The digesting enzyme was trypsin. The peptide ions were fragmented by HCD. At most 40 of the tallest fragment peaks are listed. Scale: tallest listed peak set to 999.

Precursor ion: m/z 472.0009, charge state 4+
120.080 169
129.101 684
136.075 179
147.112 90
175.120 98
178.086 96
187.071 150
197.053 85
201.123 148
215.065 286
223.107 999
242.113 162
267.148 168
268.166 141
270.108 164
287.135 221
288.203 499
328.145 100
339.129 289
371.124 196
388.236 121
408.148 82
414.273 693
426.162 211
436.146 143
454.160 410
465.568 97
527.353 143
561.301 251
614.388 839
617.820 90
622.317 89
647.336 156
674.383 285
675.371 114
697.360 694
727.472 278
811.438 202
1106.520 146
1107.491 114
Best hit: SYLKPEENLHLGTDLR
ID confidence: high
Mods: none | Intensity explained: 32% | Backbone bonds with an ion: 6 of 15 | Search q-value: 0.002 | Order not fixed by the main ion series: S1-K4, P5-L9, G12-D14
Marked peaks: y1 175.120, y2 288.203, y5 561.301, y6 674.383, y7 811.438, y12++ 697.360, a2 223.107, immonium Y 136.075